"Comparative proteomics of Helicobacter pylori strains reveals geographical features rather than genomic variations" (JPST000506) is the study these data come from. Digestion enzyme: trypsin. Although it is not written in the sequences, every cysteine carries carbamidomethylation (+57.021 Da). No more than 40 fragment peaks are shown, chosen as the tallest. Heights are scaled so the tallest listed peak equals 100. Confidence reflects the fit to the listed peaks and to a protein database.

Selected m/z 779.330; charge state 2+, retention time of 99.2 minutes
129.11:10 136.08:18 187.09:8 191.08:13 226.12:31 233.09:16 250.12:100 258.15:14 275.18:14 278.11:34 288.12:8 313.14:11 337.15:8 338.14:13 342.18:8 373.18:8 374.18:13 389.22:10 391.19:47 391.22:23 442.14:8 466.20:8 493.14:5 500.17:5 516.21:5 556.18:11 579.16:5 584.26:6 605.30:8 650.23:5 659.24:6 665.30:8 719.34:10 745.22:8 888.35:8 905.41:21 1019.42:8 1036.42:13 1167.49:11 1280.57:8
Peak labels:
250.12,a2
391.19,b3
278.11,b2
905.41,y8
1036.42,y9
1167.49,y10
719.34,y6
1019.42,y9-NH3
605.30,y5
1280.57,y11
Likeliest peptide: NYLMMGENSENQK
ID confidence: confident, 99%
PTMs: none
Calculated monoisotopic mass: 1556.6599 Da
Explained intensity: 45%
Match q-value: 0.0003
Taxon: Helicobacter pylori
Neutral mass: 1556.645 Da